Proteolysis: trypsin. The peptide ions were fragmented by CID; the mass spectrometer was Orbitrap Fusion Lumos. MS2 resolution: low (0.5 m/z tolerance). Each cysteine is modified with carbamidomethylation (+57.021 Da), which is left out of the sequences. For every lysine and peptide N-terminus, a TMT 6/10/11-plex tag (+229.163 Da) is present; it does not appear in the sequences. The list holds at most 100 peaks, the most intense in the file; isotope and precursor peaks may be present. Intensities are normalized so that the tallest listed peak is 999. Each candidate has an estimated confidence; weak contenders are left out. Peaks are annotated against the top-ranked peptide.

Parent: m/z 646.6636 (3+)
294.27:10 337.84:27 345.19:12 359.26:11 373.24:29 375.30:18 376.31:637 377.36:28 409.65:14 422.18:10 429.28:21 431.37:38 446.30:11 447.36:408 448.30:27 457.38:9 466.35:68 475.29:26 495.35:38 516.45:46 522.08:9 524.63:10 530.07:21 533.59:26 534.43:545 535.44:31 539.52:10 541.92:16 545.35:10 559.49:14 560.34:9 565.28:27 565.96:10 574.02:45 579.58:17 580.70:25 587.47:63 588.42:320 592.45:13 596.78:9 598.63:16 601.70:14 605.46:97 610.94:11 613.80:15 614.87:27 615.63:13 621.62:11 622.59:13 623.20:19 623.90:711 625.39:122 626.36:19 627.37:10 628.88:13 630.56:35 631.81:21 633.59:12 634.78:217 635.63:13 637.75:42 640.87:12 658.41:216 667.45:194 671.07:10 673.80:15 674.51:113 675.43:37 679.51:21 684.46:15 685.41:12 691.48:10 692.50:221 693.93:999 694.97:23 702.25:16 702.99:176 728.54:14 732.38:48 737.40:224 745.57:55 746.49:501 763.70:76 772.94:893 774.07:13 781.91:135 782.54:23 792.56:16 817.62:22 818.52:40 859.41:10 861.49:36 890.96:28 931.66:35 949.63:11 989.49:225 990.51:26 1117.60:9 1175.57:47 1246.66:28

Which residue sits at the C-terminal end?
Residue: lysine (K).

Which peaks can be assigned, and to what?
y1 376.31, y2 447.36, y3 534.43, y4 605.46, y5 692.50, y7++ 475.29, b5 861.49, b6 989.49, b6++ 495.35, b7 1175.57, b7++ 588.42, b8 1246.66, b8++ 623.90, b9++ 667.45, b10++ 702.99, b11++ 746.49, y3-H2O 516.45, y4-H2O 587.47, y5-H2O 674.51, y7-H2O++ 466.35, b8-H2O++ 614.87, b10-H2O++ 693.93, b11-H2O++ 737.40, b12-H2O++ 772.94, b9-H2O++ or b4-NH3 658.41, b12++ or y12-H2O++ 781.91, y1 iso1 377.36, y2 iso1 448.30, y3 iso1 535.44, b6 iso1 990.51

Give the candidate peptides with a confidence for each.
QSDDWQWASASAK, probability 0.99

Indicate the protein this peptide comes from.
HAUS augmin-like complex subunit 7 (HAUS7, Q99871), residues 196 to 208.

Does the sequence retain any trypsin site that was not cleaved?
Count: 0.